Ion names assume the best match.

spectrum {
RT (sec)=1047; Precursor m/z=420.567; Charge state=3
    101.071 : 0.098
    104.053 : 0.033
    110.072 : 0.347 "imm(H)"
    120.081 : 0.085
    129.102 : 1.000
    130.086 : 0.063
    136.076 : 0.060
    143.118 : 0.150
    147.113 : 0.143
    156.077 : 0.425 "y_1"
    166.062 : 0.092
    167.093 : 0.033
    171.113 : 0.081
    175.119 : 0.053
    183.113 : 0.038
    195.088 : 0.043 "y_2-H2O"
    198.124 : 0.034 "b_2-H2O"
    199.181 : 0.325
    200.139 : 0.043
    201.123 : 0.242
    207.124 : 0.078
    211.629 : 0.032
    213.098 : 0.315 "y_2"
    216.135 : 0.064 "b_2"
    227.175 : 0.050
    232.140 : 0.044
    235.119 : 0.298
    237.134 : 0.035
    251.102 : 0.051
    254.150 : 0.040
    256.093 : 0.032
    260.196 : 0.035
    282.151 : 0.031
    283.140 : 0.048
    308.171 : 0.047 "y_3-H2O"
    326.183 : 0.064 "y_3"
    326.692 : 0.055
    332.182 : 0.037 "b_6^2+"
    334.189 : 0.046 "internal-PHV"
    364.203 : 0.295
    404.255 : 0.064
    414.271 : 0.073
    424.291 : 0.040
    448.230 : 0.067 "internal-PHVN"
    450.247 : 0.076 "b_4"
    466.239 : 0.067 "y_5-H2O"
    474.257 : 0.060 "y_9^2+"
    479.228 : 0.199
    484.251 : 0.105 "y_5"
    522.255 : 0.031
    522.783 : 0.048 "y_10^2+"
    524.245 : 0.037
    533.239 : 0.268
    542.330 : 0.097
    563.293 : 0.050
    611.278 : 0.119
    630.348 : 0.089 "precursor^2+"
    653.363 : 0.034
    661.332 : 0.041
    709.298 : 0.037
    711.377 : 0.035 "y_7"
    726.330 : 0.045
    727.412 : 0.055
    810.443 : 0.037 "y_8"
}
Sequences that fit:
* SKPHVNIGTIGH | almost certain, 98%
Chemical formula: C55H90N18O16; Calculated monoisotopic mass: 1258.6782 Da

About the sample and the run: The enzyme used for digestion was trypsin. For these measurements the instrument was Q Exactive HF and fragmentation was done by HCD.